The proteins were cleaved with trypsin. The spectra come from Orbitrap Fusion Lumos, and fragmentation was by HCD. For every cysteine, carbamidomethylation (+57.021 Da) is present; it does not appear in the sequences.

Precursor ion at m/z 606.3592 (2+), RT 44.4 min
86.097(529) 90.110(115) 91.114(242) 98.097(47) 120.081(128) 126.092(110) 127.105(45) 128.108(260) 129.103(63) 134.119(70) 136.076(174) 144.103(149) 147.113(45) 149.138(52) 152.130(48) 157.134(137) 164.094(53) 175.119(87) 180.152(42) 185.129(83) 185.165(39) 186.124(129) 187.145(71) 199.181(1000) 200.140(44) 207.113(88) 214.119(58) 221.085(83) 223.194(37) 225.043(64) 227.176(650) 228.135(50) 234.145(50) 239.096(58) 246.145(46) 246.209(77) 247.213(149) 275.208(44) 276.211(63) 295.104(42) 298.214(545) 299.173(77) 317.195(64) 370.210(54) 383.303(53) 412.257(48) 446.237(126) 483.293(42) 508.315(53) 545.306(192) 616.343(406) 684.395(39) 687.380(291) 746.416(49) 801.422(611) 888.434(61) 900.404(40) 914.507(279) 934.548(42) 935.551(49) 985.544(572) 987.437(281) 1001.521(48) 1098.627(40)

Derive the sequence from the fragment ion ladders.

The precursor at m/z 606.3592 with charge 2+ has a neutral mass of 1210.704 Da.

y ladder from the C-terminus, baseline water + proton = 19.018:
y1 175.119: +156.101 = R
y3 317.195: +142.076 = perhaps A + A
y4 446.237: +129.042 = E
y5 545.306: +99.069 = V
y6 616.343: +71.037 = A
y7 687.380: +71.037 = A
y8 801.422: +114.042 = N
y9 914.507: +113.085 = L/I
y10 985.544: +71.037 = A
y11 1098.627: +113.083 = L/I
The whole peptide (MH+) lies 113.08 above the last y ion, matching L/I

b-ion series, N-terminus onward, starting at 1.007 (a proton):
b2 227.176: +226.169 = perhaps L/I + L/I
b3 298.214: +71.038 = A

Together the steps give LLALNAAVE[142.076]R, with each open stretch written as its mass. Mass does not tell L from I, so L stands for either.

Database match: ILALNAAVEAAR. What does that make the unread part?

The gap of 142.076 is AA, calculated 142.074.
Whole peptide: calculated 1210.703 Da, measured 1210.704.

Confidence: 0.99
Annotated peaks: [(86.10, "immonium L/I"), (157.13, "int LA-CO"), (175.12, "y1"), (185.13, "int LA"), (199.18, "a2"), (200.14, "int LN-CO"), (227.18, "b2"), (228.14, "int LN"), (298.21, "b3"), (299.17, "int ALN"), (317.20, "y3"), (370.21, "int ALNA"), (412.26, "int LALN"), (446.24, "y4"), (508.32, "b5-NH3"), (545.31, "y5"), (616.34, "y6"), (687.38, "y7"), (801.42, "y8"), (914.51, "y9"), (985.54, "y10"), (1098.63, "y11")]